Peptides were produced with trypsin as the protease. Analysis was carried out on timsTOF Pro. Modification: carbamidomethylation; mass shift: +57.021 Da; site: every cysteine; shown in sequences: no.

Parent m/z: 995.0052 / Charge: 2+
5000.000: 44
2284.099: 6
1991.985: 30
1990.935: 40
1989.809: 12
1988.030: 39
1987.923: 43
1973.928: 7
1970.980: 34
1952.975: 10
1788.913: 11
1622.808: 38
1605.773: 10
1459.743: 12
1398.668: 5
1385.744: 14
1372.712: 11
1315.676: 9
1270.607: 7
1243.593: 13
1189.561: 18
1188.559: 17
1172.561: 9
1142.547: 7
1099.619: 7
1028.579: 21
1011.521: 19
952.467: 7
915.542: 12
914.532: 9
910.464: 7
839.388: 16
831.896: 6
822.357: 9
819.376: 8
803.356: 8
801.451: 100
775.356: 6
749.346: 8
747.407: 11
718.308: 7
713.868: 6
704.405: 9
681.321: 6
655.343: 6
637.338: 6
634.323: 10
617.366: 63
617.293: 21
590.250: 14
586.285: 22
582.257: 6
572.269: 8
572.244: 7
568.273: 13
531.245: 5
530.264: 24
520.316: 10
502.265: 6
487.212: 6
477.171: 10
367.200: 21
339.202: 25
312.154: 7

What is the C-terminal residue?
K, lysine.

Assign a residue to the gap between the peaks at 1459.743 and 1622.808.
Between the peaks lies a gap of 163.065, matching tyrosine (Y), for which the residue mass is 163.063.

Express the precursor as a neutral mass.
1987.996 Da [(m/z − 1.00728) × 2].

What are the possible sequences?
(-17.03)-QAAIYSGTDANLPSPPYIK
Confidence: near certain

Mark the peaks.
a4 339.202, b4 367.200, a5 502.265, y4 520.316, b5 530.264, b6 617.293, y5 617.366, int(PSPPYI) 655.343, y6 704.405, b8 775.356, y7 801.451, y8 914.532, y9 1028.579, y10 1099.619, b12 1188.559, b12 13C 1189.561, y12 1315.676, y13 1372.712, y14 1459.743, y15-NH3 1605.773, y15 1622.808, y17-H2O 1788.913

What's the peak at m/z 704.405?
mz=704.405; ion=y6; description=the last 6 residues (SPPYIK), charge 1+